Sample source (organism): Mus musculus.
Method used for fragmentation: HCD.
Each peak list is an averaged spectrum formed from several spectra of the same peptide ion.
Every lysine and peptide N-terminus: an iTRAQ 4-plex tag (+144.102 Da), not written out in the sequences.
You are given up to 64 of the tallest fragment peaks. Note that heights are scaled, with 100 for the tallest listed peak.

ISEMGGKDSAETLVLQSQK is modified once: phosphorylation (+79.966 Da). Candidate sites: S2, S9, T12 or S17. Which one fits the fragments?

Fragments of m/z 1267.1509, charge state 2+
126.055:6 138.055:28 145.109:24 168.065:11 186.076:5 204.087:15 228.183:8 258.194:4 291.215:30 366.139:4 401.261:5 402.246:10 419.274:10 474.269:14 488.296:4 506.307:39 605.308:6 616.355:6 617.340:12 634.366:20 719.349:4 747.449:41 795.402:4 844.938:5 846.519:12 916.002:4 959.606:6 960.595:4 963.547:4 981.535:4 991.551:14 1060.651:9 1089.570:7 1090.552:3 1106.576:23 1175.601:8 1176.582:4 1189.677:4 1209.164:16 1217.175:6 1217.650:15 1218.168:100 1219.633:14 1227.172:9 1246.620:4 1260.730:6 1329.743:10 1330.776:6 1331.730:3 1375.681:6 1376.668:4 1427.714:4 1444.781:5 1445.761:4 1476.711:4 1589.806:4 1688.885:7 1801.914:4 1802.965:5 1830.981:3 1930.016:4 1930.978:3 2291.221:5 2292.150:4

The position is S9, as in ISEMGGKDS(ph)AETLVLQSQK. The site that agrees with y8 at 1060.651 and y10 at 1260.730 is S9 and not T12. S9 fits b3 at 474.269, b7 at 991.551 and b8 at 1106.576; the alternative, S2, fails to. What is seen for y3 at 506.307, y4 at 634.366 and y5 at 747.449 fits S9 and does not fit S17.

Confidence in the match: 0.99
Fragment assignments:
y1 +K	291.215
y2 +Q	419.274
y3 +S	506.307
y4 +Q	634.366
y5 +L	747.449
y6 +V	846.519
y7 +L	959.606
y8 +T	1060.651
y10 +AE	1260.730
b1 +I	258.194
b3 +SE	474.269
b4 +M	605.308
b6 +GG	719.349
b7 +K	991.551
b8 +D	1106.576
y2-H2O	401.261
y2-NH3	402.246
y3-H2O	488.296
y4-H2O	616.355
y4-NH3	617.340
y11-H3PO4	1329.743
y12-H3PO4	1444.781
y16-H3PO4++	981.535
b9-H3PO4	1175.601
b11-H3PO4	1375.681
b13-H3PO4	1589.806
b13-H3PO4++	795.402
b14-H3PO4	1688.885
b14-H3PO4++	844.938
b16-H3PO4	1930.016
a7	963.547
precursor-H3PO4++	1218.168
cleaved tag	145.109
y7 13C	960.595
b11-H3PO4 13C	1376.668